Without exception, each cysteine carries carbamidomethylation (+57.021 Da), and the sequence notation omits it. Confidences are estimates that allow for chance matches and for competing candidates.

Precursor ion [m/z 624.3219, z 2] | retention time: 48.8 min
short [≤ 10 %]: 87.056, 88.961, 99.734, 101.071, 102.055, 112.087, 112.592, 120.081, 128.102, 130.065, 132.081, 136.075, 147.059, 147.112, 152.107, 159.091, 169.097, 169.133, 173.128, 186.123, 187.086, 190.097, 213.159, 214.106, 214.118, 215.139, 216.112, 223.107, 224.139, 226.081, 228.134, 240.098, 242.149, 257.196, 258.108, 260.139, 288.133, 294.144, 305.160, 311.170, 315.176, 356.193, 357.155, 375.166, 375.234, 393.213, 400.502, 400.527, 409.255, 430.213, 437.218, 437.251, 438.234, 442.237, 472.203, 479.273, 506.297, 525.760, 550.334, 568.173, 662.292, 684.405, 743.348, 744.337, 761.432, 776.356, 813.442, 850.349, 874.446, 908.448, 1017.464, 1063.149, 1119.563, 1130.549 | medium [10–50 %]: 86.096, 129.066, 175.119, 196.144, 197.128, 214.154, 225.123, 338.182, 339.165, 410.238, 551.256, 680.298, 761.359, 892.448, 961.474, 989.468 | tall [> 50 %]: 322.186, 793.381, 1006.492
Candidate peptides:
  QINVIENDFR (near certain, 99%)
Modified residues: none | Molecular formula: C54H86N16O18 | Monoisotopic mass: 1246.6306 Da | Precursor mass error: -1.1 ppm | Bonds covered: 8 of 9 | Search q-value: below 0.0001 | Protein: Putative alpha-actinin (G4VBW4) | Position in protein: 50-59 | Taxon: Schistosoma mansoni
Labelled peaks:
imm(L/I) 86.096
imm(N) 87.056
a1 101.071
imm(E) 102.055
imm(R-NH3) 112.087
imm(F) 120.081
y1 175.119
internal NV-CO 186.123
internal VI 213.159
internal NV 214.118
a2 214.154
b2-H2O 224.139
b2-NH3 225.123
internal IN 228.134
b2 242.149
y2-NH3 305.160
y2 322.186
b3-H2O 338.182
b3-NH3 339.165
b3 356.193
y3 437.218
b4-H2O 437.251
b4-NH3 438.234
internal IEND 472.203
b5-H2O 550.334
y4 551.256
y5-H2O 662.292
y5 680.298
y6-NH3 776.356
y6 793.381
y7-H2O 874.446
y7 892.448
b8-H2O 908.448
y8-NH3 989.468
y8 1006.492
Probably co-isolated: TWSIPCETVR, charge 2, m/z 624.80; its peaks: b2 288.133, b3 375.166, y3 375.234, y6 761.359, y8 961.474

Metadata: The sample was obtained from Schistosoma mansoni. Sample conditions: material: esophageal fragment of adult worm; time: adult, 45 days after mouse infection. The proteins had been digested by trypsin. Tandem mass spectra were obtained on Q Exactive HF.